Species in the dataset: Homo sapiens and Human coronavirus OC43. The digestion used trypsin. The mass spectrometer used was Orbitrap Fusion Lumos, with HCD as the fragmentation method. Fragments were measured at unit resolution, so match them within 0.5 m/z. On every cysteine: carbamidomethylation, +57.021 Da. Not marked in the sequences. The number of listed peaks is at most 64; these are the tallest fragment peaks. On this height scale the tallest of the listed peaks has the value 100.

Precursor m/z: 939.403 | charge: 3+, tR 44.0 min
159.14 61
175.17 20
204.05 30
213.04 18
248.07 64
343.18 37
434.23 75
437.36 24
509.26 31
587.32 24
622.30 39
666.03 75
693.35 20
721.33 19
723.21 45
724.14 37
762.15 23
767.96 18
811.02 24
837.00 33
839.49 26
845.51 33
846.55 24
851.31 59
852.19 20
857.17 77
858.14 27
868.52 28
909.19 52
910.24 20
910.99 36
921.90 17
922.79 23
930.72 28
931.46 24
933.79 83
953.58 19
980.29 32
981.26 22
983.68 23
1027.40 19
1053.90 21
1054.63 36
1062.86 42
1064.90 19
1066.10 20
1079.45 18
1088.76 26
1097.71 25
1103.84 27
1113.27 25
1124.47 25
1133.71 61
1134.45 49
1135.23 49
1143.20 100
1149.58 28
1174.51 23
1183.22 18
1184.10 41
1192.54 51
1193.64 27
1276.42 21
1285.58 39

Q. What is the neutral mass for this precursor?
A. 2815.187 Da, obtained as 3 × (m/z − 1.00728).

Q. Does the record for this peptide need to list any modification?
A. No, none.

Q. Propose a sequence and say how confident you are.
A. {"SCWVCFATDEDDRTAEWVRPCR": "99%"}

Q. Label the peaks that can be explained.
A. 175.17 -> y1, 437.36 -> y6(2+), 1174.51 -> y9, 666.03 -> y10(2+), 723.21 -> y11(2+), 845.51 -> y13(2+), 953.58 -> y15(2+), 1062.86 -> y17(2+), 762.15 -> y18(3+), 857.17 -> y20(3+), 248.07 -> b2, 434.23 -> b3, 693.35 -> b5, 1183.22 -> y19-H2O(2+), 933.79 -> precursor-H2O(3+), 159.14 -> W immonium

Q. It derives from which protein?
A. E3 ubiquitin-protein ligase MARCHF5 (MARCHF5, Q9NX47, Homo sapiens), residues 13 to 34.

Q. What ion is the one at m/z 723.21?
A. The peak at m/z 723.21 is assigned to y11(2+), which represents the last 11 residues (DRTAEWVRPCR), charge 2+.